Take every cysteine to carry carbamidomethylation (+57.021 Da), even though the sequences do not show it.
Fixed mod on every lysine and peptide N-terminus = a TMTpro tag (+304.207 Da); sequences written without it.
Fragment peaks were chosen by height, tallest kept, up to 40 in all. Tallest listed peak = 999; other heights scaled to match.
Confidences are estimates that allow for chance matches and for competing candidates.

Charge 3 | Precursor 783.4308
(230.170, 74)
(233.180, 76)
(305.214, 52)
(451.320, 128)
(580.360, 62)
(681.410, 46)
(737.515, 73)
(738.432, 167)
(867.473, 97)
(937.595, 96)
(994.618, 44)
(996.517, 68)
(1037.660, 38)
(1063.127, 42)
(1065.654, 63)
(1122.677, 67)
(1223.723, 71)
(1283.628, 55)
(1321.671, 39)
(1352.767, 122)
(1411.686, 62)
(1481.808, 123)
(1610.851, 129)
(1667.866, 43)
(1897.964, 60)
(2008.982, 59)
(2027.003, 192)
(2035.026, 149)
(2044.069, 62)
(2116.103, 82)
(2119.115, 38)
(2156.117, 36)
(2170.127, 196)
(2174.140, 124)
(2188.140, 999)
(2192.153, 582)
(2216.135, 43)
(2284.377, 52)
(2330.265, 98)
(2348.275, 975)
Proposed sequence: KAEGAGTEEEGTQ[+0.9840]K - very high
Modifications: deamidation on Q13; Molecular formula: C81[13C]21H169N19[15N]6O36; Intensity explained: 47%; Backbone bonds with an ion: 12 of 13; Protein match: Brain acid soluble protein 1 (Basp1, Q05175); Residues: 25-38; Species: Rattus norvegicus; Neutral mass: 2347.271 Da
Fragment matches:
mz,ion
305.21,cleaved tag
451.32,y1
580.36,y2
681.41,y3
737.52,b1
738.43,y4
867.47,y5
937.60,b3
994.62,b4
996.52,y6
1037.66,a5
1065.65,b5
1122.68,b6
1223.72,b7
1283.63,y9
1352.77,b8
1411.69,y11
1481.81,b9
1610.85,b10
1667.87,b11
1897.96,b13
2348.28,prec

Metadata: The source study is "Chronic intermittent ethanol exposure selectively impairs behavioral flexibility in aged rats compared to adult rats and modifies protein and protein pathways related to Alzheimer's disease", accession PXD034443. The sample was taken from Rattus norvegicus. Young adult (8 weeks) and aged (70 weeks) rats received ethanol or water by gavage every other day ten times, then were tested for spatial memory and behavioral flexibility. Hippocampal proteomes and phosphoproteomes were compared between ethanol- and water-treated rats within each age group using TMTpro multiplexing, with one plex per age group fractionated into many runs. Conditions of this sample: material: hippocampus; time: aged (70 weeks old at start); tmt mix: ethanol gavage and water gavage rats; fraction: 19. Protease for the digest: trypsin. Instrument used: Q Exactive HF.